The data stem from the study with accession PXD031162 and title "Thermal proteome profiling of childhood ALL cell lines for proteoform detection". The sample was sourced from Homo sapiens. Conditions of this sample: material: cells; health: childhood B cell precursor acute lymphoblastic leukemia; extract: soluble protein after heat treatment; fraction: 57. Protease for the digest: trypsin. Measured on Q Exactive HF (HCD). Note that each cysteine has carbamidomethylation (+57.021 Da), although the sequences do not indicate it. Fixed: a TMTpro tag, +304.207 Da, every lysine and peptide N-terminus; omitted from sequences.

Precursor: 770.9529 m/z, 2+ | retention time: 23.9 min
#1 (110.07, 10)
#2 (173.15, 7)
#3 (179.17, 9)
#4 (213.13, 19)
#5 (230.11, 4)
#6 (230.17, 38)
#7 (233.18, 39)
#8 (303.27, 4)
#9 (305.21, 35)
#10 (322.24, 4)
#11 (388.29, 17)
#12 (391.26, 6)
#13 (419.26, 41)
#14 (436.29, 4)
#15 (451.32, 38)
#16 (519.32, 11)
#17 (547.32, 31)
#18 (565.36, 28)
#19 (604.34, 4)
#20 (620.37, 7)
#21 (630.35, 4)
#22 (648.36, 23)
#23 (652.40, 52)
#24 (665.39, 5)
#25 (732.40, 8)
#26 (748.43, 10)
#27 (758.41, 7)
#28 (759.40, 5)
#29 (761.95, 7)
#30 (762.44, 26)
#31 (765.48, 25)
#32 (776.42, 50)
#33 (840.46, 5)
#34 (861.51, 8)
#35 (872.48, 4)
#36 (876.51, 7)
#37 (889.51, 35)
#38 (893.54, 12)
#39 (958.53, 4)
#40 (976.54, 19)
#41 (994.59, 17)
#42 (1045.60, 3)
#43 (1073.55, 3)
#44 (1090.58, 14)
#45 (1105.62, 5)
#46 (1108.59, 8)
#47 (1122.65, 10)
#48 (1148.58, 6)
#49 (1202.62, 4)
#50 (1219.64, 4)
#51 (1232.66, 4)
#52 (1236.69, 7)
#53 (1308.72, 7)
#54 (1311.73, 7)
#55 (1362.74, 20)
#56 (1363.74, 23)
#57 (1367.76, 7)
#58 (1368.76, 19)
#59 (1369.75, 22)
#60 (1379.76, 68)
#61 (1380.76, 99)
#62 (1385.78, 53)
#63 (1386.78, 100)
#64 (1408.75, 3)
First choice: NQTQLSNK
ID confidence: 0.99
Modifications: only the fixed ones | Formula: C53[13C]14H115N15[15N]4O21 | Precursor mass error: +3.0 ppm | Share of listed intensity explained: 46% | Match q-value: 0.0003 | From protein: Serine/threonine-protein kinase 10 (STK10, O94804) | Neutral mass: 1539.891 Da | Stretches of unproven order: none
Fragment annotation:
* 652.40 = y(3)
* 776.42 = b(4)
* 419.26 = b(1)
* 451.32 = y(1)
* 305.21 = whole tag
* 889.51 = b(5)
* 547.32 = b(2)
* 565.36 = y(2)
* 762.44 = parent-NH3++
* 765.48 = y(4)
* 648.36 = b(3)
* 976.54 = b(6)
* 994.59 = y(6)
* 1090.58 = b(7)
* 893.54 = y(5)
* 519.32 = a(2)
* 748.43 = a(4)
* 1122.65 = y(7)
* 861.51 = a(5)
* 620.37 = a(3)
* 758.41 = b(4)-H2O
* 761.95 = parent-H2O++
* 876.51 = y(5)-NH3
* 391.26 = a(1)
* 759.40 = b(4)-NH3
* 1105.62 = y(7)-NH3
* 630.35 = b(3)-H2O
* 872.48 = b(5)-NH3
* 230.11 = QT internal
* 958.53 = b(6)-H2O
* 1073.55 = b(7)-NH3